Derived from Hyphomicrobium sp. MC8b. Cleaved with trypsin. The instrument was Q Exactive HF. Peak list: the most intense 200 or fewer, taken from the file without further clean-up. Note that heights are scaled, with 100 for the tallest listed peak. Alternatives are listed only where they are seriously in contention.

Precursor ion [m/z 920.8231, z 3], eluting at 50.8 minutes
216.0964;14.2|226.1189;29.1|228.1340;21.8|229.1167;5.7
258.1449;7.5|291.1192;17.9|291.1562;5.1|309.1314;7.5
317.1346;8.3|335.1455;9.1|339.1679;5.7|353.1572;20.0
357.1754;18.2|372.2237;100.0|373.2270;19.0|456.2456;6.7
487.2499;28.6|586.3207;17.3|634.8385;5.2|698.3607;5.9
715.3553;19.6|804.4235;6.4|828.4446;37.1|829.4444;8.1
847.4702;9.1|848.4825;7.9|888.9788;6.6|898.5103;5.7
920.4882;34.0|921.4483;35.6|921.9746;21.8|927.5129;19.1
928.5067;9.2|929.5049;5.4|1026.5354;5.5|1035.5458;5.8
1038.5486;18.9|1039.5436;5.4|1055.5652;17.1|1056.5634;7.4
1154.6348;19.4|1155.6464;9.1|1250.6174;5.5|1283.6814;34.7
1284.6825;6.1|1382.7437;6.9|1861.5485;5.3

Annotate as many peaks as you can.
372.2237 -> y3+ +PQK; 487.2499 -> y4+ +D; 586.3207 -> y5+ +V; 715.3553 -> y6+ +E; 828.4446 -> y7+ +L; 927.5129 -> y8+ +V; 1055.5652 -> y9+ +Q; 1154.6348 -> y10+ +V; 1283.6814 -> y11+ +E; 1382.7437 -> y12+ +V; 216.0964 -> b2+ +NT; 353.1572 -> b3+ +H; 847.4702 -> b8+; 1035.5458 -> b10+ +ST; 258.1449 -> y2-NH3+; 1038.5486 -> y9-NH3+; 335.1455 -> b3-H2O+; 226.1189 -> int PQ; 228.1340 -> int QV; 229.1167 -> int VE; 339.1679 -> int QVE-H2O; 357.1754 -> int QVE; 456.2456 -> int QVEV; 373.2270 -> y3+ isotope; 829.4444 -> y7+ isotope; 1039.5436 -> y9-NH3+ isotope; 1056.5634 -> y9+ isotope; 1155.6464 -> y10+ isotope; 1284.6825 -> y11+ isotope

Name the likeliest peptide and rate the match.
{"NTHPGKIVSTSQQVEVQVLEVDPQK": "very strong, 99%"}

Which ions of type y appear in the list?
y3, y4, y5, y6, y7, y8, y9, y10, y11 and y12.